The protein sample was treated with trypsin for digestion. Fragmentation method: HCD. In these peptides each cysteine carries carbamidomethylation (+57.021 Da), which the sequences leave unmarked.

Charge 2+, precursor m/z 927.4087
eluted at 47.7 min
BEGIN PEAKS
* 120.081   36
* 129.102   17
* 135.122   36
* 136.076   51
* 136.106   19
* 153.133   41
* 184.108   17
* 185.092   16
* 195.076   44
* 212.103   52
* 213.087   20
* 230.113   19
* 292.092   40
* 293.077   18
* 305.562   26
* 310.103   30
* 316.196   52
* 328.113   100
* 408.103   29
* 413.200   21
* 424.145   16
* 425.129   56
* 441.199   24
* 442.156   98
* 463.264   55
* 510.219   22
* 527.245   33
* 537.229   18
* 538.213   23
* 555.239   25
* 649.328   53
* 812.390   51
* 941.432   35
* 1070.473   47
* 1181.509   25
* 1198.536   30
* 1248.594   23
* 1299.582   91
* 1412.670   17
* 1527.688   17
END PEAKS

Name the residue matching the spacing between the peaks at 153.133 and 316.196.
A residue mass of 163.063, that of tyrosine (Y), matches the observed gap of 163.063.

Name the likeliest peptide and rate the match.
NPDDITQEEYGEFYK(+6)
ID confidence: very high

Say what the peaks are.
328.113 (int(PDD)); 442.156 (b4); 1299.582 (y10); 425.129 (b4-NH3); 463.264 (y3); 649.328 (y5); 212.103 (b2); 316.196 (y2); 812.390 (y6); 136.076 (immonium Y); 1070.473 (y8); 195.076 (b2-NH3); 153.133 (y1); 120.081 (immonium F); 135.122 (y1-H2O); 941.432 (y7); 527.245 (a5); 1198.536 (y9); 310.103 (b3-NH3); 555.239 (b5); 1181.509 (y9-NH3); 441.199 (int(PDDI)); 538.213 (b5-NH3); 213.087 (int(PD)); 230.113 (int(TQ)); 136.106 (y1-NH3); 537.229 (b5-H2O); 1527.688 (y12); 184.108 (a2); 1412.670 (y11); 424.145 (b4-H2O); 185.092 (int(PD-CO))

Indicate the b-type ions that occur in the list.
b2, b4 and b5.

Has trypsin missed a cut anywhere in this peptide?
The peptide contains none.